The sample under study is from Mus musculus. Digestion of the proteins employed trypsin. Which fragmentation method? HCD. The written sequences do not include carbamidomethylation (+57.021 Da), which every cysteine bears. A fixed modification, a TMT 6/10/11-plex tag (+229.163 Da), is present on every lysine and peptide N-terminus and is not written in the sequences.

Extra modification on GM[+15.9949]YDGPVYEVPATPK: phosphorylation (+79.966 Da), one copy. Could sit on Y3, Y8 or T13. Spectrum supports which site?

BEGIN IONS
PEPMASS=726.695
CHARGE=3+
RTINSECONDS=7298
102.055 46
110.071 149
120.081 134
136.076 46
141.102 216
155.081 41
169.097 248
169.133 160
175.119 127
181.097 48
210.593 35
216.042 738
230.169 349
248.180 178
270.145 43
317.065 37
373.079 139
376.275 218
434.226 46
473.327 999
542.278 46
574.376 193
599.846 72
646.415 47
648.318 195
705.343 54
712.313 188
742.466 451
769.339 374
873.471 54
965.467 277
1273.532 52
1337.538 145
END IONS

The signal assigned to b4 at 712.313, b5 at 769.339 and b7 at 965.467 is compatible with Y8 and not with Y3. Y8, not T13, is consistent with y3 at 574.376, y5 at 742.466 and b9 at 1337.538. The position is Y8, as in GM[+15.9949]YDGPVY[+79.9663]EVPATPK.

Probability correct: 0.99
Annotated peaks:
mz,ion
376.275,y1
473.327,y2
574.376,y3
742.466,y5
434.226,b2
712.313,b4
769.339,b5
965.467,b7
1337.538,b9
648.318,b4-CH4SO
705.343,b5-CH4SO
1273.532,b9-CH4SO
141.102,internal PA-CO
155.081,internal GP
169.097,internal PA
270.145,internal PAT
373.079,internal Y[+79.9663]E
102.055,imm. E
136.076,imm. Y
216.042,imm. Y(ph)
230.169,tag ion